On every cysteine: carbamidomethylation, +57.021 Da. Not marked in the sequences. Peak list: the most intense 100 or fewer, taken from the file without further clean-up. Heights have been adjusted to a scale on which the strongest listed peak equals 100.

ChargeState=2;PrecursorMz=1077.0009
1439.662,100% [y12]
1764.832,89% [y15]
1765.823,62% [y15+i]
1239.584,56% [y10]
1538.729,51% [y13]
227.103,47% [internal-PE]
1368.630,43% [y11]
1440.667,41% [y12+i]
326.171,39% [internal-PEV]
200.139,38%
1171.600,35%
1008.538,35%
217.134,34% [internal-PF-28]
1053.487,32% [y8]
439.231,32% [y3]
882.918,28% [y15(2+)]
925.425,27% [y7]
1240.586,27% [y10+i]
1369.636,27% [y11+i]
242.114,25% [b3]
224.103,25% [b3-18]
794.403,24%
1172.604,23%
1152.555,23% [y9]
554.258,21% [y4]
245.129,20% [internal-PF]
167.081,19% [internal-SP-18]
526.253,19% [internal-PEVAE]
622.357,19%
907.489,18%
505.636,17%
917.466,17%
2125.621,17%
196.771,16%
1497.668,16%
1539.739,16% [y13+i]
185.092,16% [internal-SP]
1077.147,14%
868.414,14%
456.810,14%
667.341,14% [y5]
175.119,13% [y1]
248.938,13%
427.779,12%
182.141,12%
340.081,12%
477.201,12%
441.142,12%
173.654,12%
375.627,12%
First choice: GSPFPEVAESVQEELDTYR (0.99)
Elemental formula: C94H141N23O35 | Order taken from the database: G1-P3, P5-E6, T17-Y18

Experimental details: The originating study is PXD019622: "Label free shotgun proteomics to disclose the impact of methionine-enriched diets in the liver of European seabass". In terms of species, the sample is from Dicentrarchus labrax. The sample: material: liver; time: 85 days of feeding. The protease here was trypsin. The instrument in this experiment was Q Exactive.